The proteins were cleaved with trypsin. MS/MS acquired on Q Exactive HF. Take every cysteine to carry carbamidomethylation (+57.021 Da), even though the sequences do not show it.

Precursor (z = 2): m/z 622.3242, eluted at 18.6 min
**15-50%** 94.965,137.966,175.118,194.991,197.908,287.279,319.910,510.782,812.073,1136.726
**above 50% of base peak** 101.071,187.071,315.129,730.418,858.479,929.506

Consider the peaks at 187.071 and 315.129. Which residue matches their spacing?
The interval measures 128.058 and matches glutamine (Q), residue mass 128.059.

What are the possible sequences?
DAQAQAEQVKR
Probability correct: 99%

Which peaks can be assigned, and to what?
y8 (929.506) | Imm-Q (101.071) | b3 (315.129) | y7 (858.479) | b2 (187.071) | y6 (730.418) | y1 (175.118)

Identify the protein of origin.
YtxH domain-containing protein (BATR1942_12695, A0ABM5M045), residues 145 to 155.

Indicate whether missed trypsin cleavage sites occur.
1 skipped, after K10.

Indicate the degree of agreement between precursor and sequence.
Compared with the calculated m/z (622.3231), the error amounts to +1.8 ppm.